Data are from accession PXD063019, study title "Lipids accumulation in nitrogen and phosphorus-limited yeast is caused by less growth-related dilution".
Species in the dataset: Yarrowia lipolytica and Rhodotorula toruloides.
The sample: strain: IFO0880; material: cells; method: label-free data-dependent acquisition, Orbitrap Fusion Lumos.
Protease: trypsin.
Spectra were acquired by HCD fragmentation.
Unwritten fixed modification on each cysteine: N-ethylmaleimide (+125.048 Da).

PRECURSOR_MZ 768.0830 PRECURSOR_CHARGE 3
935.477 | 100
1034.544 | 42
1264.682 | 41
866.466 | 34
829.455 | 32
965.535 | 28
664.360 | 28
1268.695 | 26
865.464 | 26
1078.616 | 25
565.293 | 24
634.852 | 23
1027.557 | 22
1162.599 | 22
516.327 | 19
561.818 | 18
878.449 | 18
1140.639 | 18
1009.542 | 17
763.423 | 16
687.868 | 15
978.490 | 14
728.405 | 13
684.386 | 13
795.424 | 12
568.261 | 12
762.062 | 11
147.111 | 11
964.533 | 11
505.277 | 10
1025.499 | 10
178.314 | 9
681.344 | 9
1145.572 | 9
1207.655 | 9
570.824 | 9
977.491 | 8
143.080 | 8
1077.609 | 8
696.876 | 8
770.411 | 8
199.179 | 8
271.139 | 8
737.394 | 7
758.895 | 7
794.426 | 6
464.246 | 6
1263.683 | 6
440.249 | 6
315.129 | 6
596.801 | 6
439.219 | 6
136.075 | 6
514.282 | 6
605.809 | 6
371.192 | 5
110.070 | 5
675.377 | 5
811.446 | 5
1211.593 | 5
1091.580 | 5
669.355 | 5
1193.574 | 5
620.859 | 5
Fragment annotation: {"y_9": 935.477, "y_10": 1034.544, "b_7": 829.455, "y_6": 664.360, "b_11": 1268.695, "y_5": 565.293, "b_11(2+)": 634.852, "b_9": 1027.557, "y_11": 1162.599, "b_4": 516.327, "b_10-H2O(2+)": 561.818, "y_8": 878.449, "b_10": 1140.639, "b_9-H2O": 1009.542, "y_7": 763.423, "b_6": 728.405, "b_12(2+)": 684.386, "b_9-H2O(2+)": 505.277, "y_11-NH3": 1145.572, "b_10(2+)": 570.824, "b_14(2+)": 770.411, "y_14(2+)": 737.394, "y_4": 464.246, "int(PTLQ)": 440.249, "b_9(2+)": 514.282, "int(VGDV)": 371.192, "b_12-H2O(2+)": 675.377, "b_7-H2O": 811.446}
Peptide call: FRVLPDTPTLQVGDVVTTTSR
Assignment confidence: 99%
Competing matches: n/a
Modifications: none | Theoretical neutral mass: 2301.2329 Da | Error: -2.5 ppm | Matched intensity: 57% | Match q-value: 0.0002 | Neutral mass: 2301.227 Da